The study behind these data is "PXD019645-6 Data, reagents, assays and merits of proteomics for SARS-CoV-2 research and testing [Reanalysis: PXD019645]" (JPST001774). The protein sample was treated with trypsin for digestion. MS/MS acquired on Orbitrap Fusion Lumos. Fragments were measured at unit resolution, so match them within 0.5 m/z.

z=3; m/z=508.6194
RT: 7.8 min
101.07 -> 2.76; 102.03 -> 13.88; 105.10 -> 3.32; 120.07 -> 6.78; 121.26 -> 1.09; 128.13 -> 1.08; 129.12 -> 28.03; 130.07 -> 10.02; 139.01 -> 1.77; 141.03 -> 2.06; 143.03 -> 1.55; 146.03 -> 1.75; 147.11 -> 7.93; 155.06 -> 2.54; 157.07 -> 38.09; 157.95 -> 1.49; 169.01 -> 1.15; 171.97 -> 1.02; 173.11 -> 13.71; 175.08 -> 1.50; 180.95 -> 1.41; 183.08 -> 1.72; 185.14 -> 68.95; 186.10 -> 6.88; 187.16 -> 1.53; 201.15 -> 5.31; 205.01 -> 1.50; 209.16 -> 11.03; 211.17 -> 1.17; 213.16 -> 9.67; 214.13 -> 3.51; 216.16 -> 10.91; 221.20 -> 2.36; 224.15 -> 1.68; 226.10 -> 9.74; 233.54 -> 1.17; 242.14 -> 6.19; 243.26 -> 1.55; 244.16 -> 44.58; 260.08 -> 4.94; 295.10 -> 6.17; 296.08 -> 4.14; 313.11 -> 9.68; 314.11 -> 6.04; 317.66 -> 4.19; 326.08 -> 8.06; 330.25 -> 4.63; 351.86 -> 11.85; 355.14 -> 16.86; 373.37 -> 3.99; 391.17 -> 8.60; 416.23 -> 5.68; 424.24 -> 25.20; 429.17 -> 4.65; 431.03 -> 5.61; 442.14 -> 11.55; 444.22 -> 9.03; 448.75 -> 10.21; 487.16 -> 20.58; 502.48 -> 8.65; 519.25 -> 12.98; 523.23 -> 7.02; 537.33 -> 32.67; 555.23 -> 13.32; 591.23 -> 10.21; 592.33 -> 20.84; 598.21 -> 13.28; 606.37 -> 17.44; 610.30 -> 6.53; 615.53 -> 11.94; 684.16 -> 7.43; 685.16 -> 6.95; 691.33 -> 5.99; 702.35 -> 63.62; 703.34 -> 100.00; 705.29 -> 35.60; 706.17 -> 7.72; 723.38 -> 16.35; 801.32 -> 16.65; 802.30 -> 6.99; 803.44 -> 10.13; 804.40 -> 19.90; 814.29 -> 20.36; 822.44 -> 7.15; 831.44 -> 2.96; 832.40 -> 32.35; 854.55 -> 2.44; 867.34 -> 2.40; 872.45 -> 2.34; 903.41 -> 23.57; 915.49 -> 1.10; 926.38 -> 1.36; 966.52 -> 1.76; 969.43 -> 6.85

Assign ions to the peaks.
102.03 a1+, 129.12 y1-H2O+, 147.11 y1+, 173.11 a2+, 201.15 b2+, 226.10 y2-H2O+, 244.16 y2+, 351.86 y6++, 355.14 y3-H2O+, 424.24 b4-H2O+, 442.14 b4+, 487.16 y4+, 519.25 b10++, 537.33 b5-H2O+, 555.23 b5+, 598.21 y5-NH3+, 702.35 y6+, 723.38 b7+, 801.32 y7+, 802.30 y7+ M+1, 804.40 b8-H2O+, 822.44 b8+, 872.45 y8+, 969.43 y9+

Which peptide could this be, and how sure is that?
{"EALKIPAVSQNEPK": "99%"}

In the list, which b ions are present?
b2, b4, b5, b7, b8 and b10.